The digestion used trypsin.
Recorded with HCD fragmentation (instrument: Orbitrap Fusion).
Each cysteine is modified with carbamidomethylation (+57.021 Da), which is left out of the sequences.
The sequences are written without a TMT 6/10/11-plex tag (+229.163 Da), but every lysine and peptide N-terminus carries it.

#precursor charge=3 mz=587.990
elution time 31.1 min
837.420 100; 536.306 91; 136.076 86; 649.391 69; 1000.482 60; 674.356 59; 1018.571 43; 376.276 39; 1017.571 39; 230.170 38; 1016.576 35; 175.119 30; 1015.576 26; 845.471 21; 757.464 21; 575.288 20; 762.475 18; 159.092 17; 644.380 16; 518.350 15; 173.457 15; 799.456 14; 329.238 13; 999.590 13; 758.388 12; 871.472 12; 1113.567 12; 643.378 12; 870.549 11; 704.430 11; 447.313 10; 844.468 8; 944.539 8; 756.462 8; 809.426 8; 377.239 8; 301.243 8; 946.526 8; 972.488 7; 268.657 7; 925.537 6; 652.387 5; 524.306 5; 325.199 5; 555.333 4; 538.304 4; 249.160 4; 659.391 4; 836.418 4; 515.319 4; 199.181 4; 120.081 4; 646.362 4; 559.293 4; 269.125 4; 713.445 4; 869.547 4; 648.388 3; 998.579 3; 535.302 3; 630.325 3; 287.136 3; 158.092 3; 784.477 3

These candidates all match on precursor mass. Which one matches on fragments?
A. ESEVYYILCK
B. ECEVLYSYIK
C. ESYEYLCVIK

Option A. Counting the matched b and y ions gives 12 for A, 1 for B and 1 for C.

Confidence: 0.99
Ion assignments:
136.076,Imm-Y
230.170,cleaved tag
268.657,y2++
325.199,y3++
376.276,y1
536.306,y2
575.288,b3
646.362,a4
649.391,y3
674.356,b4
762.475,y4
809.426,a5
837.420,b5
925.537,y5
972.488,a6
1000.482,b6
1113.567,b7
Probable second peptide in the scan: VWQILER/2 at m/z 586.85, with y1 175.119, b2 515.319, b3 643.378, b4 756.462, y6 844.468, b5 869.547